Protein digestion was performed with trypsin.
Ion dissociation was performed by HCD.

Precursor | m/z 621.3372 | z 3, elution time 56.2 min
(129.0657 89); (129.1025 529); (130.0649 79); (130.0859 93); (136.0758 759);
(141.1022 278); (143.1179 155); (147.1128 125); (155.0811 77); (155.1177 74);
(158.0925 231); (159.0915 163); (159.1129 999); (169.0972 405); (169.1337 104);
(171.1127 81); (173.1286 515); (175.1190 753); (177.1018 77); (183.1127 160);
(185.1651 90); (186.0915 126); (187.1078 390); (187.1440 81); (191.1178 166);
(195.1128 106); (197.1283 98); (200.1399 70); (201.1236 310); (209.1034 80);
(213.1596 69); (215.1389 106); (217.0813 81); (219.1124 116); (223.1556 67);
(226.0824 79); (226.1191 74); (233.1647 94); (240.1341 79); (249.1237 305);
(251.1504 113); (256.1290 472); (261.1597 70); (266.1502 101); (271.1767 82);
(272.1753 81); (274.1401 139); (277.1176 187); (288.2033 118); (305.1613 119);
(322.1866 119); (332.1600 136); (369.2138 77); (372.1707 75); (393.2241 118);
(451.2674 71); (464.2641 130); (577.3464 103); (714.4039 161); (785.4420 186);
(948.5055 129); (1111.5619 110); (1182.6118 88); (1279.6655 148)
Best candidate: SVSIVPPAYYAHLAAFR, confident, 99%
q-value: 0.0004
Neutral mass: 1860.990 Da
Fragment ions: [(175.1190, "y(1) +R"), (322.1866, "y(2) +F"), (393.2241, "y(3) +A"), (464.2641, "y(4) +A"), (577.3464, "y(5) +L"), (714.4039, "y(6) +H"), (785.4420, "y(7) +A"), (948.5055, "y(8) +Y"), (1111.5619, "y(9) +Y"), (1182.6118, "y(10) +A"), (1279.6655, "y(11) +P"), (187.1078, "b(2) +SV"), (274.1401, "b(3) +S"), (158.0925, "y(1)-17"), (305.1613, "y(2)-17"), (169.0972, "b(2)-18"), (256.1290, "b(3)-18"), (369.2138, "b(4)-18"), (159.1129, "a(2)"), (169.1337, "internal-VP-28"), (173.1286, "internal-SI-28"), (183.1127, "internal-SI-18"), (185.1651, "internal-IV-28"), (191.1178, "internal-AF-28"), (195.1128, "internal-PP"), (197.1283, "internal-VP"), (201.1236, "internal-SI"), (209.1034, "internal-AH"), (213.1596, "internal-IV"), (219.1124, "internal-AF"), (223.1556, "internal-HL-28"), (251.1504, "internal-HL"), (266.1502, "internal-PPA"), (332.1600, "internal-PAY"), (136.0758, "Y immonium")]